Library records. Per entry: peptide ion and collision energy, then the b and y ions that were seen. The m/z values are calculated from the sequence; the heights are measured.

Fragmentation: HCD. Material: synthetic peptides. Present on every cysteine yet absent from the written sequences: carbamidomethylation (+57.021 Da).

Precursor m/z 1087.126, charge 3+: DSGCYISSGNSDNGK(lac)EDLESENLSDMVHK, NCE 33
147.113 21 y1
284.172 67 y2
514.281 35 y4
629.308 27 y5
716.340 85 y6
829.424 30 y7
943.467 35 y8
1159.541 100 y10
1288.584 38 y11
1401.668 46 y12
1516.695 40 y13
1645.737 49 y14

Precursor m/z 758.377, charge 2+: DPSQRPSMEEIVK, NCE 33
147.113 27 y1
213.087 2 b2
246.181 27 y2
359.265 7 y3
450.206 2 b8++
488.308 4 y4
514.727 6 b9++
579.248 19 b10++
584.279 3 b5
608.821 1 y10++
635.790 3 b11++
652.337 3 y11++
700.864 100 y12++
899.404 2 b8
932.476 5 y8
1028.447 6 b9
1157.489 34 b10
1270.573 15 b11
1369.642 11 b12

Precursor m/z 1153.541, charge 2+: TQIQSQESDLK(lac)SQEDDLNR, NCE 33
175.119 30 y1
230.114 100 b2
343.198 24 b3
517.273 40 y4
976.433 84 y8
1404.660 24 y11

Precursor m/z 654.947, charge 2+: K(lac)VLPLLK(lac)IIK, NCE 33
147.113 46 y1
260.197 6 y2
300.192 61 b2
373.281 4 y3
413.276 22 b3
448.813 14 y7++
505.355 4 y8++
525.352 6 b8++
573.397 12 y4
686.481 9 y5
736.497 5 b6
799.565 5 y6
896.618 100 y7
1009.702 55 y8
1108.770 9 y9

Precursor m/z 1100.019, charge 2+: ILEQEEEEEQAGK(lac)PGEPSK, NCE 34
147.113 6 y1
227.175 10 b2
234.145 8 y2
331.198 48 y3
356.218 5 b3
517.262 4 y5
613.319 2 b5
614.314 100 y6
742.362 4 b6
814.430 7 y7
871.452 14 y8
942.489 9 y9
1000.447 3 b8
1070.548 3 y10
1129.490 3 b9
1199.590 5 y11
1257.548 3 b10
1328.633 6 y12
1457.675 4 y13
1586.718 5 y14
1715.761 3 y15

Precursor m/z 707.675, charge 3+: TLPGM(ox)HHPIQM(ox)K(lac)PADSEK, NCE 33
147.113 24 y1
215.139 39 b2
646.304 100 y6
953.943 65 y16++

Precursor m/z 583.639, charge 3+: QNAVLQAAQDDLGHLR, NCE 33
175.119 34 y1
213.135 3 y3++
241.645 8 y4++
243.109 21 b2
288.203 23 y2
298.187 10 y5++
314.146 26 b3
355.701 5 y6++
413.214 22 b4
425.262 19 y3
477.244 14 y8++
482.283 67 y4
512.762 19 y9++
526.298 11 b5
548.281 26 y10++
595.367 65 y5
612.310 10 y11++
654.357 8 b6
668.852 17 y12++
710.394 58 y6
718.386 3 y13++
725.394 7 b7
825.421 100 y7
953.480 86 y8
1024.517 77 y9
1095.554 92 y10
1223.613 12 y11
1336.697 6 y12

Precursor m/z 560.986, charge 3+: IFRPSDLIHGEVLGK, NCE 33
147.113 31 y1
204.134 53 y2
261.160 11 b2
317.218 17 y3
370.208 77 y7++
415.232 6 b7++
416.287 9 y4
417.261 10 b3
426.751 5 y8++
540.303 17 b9++
540.806 13 y10++
545.329 4 y5
568.814 23 b10++
602.351 59 y6
632.848 11 y12++
633.336 100 b11++
682.870 46 b12++
716.373 86 b6
739.410 60 y7
739.412 60 b13++
784.433 4 y14++
829.457 70 b7
852.494 5 y8
942.541 92 b8

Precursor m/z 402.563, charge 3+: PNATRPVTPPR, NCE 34
175.119 51 y1
212.103 11 b2
272.172 44 y2
283.140 3 b3
333.700 4 y6++
369.224 22 y3
411.751 3 y7++
462.275 7 y8++
470.272 12 y4
497.793 26 y9++
554.815 100 y10++
569.341 3 y5
666.393 39 y6

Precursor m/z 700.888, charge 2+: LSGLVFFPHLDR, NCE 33
175.119 18 y1
201.123 10 b2
258.145 39 b3
290.146 4 y2
371.229 11 b4
392.709 2 y6++
403.230 4 y3
466.243 2 y7++
470.297 3 b5
515.777 3 y8++
540.289 4 y4
617.366 2 b6
637.342 71 y5
784.410 44 y6
931.478 100 y7
1030.547 55 y8
1143.631 4 y9
1200.652 12 y10
1287.684 10 y11

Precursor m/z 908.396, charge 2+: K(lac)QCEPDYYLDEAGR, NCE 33
175.119 5 y1
232.140 4 y2
303.178 9 y3
329.182 34 b2
432.220 19 y4
547.247 12 y5
599.772 3 y10++
660.331 12 y6
823.394 14 y7
986.458 27 y8
1101.485 6 y9
1198.537 100 y10
1327.580 13 y11
1384.573 13 b10